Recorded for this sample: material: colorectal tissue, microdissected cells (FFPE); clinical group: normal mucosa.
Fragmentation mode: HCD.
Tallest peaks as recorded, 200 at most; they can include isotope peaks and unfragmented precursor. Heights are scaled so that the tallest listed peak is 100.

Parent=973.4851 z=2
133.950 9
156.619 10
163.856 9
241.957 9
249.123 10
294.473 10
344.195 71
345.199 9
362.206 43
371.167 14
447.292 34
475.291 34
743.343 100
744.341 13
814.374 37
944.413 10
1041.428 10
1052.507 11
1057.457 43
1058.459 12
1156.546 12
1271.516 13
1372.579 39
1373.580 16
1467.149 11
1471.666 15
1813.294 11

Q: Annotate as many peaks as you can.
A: y_3 +SQH = 371.167; y_6 +PQF = 743.343; y_7 +A = 814.374; y_9 +NE = 1057.457; y_10 +V = 1156.546; y_13 +VTD = 1471.666; b_2 +FT = 249.123; b_3 +L = 362.206; b_4 +I = 475.291; b_3-H2O = 344.195; a_4 = 447.292; b_3-H2O M+1 = 345.199; y_6 M+1 = 744.341; y_9 M+1 = 1058.459

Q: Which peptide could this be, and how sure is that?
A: FTLIVTDVNEAPQFSQH (very strong)

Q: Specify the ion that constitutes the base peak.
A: m/z 743.343: y_6, the last 6 residues (PQFSQH), charge 1+.

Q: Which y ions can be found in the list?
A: y3, y6, y7, y9, y10 and y13.